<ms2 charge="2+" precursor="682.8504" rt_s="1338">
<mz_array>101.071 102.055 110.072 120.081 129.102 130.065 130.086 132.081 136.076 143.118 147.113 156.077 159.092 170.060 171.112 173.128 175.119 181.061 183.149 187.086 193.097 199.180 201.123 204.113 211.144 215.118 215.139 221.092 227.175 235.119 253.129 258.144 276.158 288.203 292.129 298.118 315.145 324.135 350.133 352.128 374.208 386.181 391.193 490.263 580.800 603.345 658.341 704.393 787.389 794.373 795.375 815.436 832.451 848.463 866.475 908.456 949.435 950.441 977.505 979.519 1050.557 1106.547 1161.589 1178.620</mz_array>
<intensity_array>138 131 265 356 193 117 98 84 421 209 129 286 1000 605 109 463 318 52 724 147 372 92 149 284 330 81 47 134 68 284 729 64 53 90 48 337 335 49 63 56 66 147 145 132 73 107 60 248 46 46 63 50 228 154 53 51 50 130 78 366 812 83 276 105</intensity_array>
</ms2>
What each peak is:
ion	m/z
y1 +R	175.119
y3 +SE	391.193
y4 +V	490.263
y5 +L	603.345
y6 +T	704.393
y7 +Q	832.451
y8 +F	979.519
y9 +A	1050.557
y10 +Q	1178.620
b2 +WQ	315.145
b3 +A	386.181
y10-17	1161.589
y10-18^2	580.800
b2-17	298.118
imm(Q)	101.071
imm(E)	102.055
imm(F)	120.081
imm(W)	159.092
Suggested sequence: WQAFQTLVSER
Probability: 99%
PTMs: none; Chemical formula: C62H93N17O18; Calculated monoisotopic mass: 1363.6884 Da; Precursor mass error: -1.6 ppm; Bonds covered: 9 of 10; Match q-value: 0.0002; Protein: Spectrin beta chain, erythrocytic (SPTB, P11277); Position in protein: 936-946

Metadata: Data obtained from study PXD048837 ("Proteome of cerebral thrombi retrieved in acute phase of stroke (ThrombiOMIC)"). The sample under study is from Homo sapiens. The sample: material: cerebral thrombus; clinical group: acute ischemic stroke with large vessel occlusion; treatment: mechanical thrombectomy; extract: gel portion 130-40 kDa, in-gel tryptic digest. The peptides result from digestion with trypsin. MS instrument: Q Exactive | fragmentation: HCD.